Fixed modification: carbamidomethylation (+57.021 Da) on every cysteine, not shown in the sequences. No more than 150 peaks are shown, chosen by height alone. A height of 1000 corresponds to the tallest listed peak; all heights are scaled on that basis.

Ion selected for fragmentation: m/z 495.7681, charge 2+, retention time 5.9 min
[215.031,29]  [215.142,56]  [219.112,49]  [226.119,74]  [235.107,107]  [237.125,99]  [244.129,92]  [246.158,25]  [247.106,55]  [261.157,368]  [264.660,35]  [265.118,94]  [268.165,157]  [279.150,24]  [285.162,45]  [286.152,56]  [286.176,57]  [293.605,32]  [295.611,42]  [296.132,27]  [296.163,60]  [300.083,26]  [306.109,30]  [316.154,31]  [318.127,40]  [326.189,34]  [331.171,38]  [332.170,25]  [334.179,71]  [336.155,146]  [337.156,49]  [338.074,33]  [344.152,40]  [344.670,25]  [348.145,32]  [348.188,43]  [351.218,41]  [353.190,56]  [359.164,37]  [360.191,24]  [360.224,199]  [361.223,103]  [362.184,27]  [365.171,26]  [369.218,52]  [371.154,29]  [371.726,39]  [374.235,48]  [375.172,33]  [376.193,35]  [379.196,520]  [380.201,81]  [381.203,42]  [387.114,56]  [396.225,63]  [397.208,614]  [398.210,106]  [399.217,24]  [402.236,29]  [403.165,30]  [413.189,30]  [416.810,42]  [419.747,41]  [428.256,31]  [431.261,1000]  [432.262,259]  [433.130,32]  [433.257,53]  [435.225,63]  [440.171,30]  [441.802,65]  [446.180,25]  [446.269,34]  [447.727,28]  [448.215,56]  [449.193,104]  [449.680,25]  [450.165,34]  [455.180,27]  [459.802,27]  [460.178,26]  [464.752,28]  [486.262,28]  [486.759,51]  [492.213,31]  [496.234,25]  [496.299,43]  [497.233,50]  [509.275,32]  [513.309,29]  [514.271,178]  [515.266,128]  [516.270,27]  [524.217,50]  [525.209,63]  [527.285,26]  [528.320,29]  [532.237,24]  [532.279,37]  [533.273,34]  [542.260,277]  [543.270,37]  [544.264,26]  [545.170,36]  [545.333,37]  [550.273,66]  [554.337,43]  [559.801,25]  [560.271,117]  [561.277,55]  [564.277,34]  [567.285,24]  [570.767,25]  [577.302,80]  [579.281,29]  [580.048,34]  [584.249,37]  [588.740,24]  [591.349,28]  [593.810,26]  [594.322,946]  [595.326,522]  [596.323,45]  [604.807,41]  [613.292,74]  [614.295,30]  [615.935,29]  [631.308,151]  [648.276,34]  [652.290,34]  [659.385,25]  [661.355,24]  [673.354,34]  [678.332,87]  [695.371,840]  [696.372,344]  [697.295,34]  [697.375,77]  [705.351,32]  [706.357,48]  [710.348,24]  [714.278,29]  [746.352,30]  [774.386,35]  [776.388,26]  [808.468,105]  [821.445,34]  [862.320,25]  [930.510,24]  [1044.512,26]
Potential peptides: {"FEVSPLGNK": "medium, 75%"}
Annotated peaks:
261.157 y2
431.261 y4
528.320 y5
264.660 y5²⁺
376.193 b3
560.271 b5
673.354 b6
244.129 y2-NH3
542.260 b5-H2O
348.188 a3
532.279 a5
486.759 prec-H2O²⁺
268.165 internal PLG
432.262 y4 M+1
561.277 b5 M+1

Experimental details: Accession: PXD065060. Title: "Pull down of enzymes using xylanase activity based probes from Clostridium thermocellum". The sample was prepared from Acetivibrio thermocellus DSM 2360. The proteins were cleaved with trypsin. Tandem mass spectra were obtained on timsTOF HT.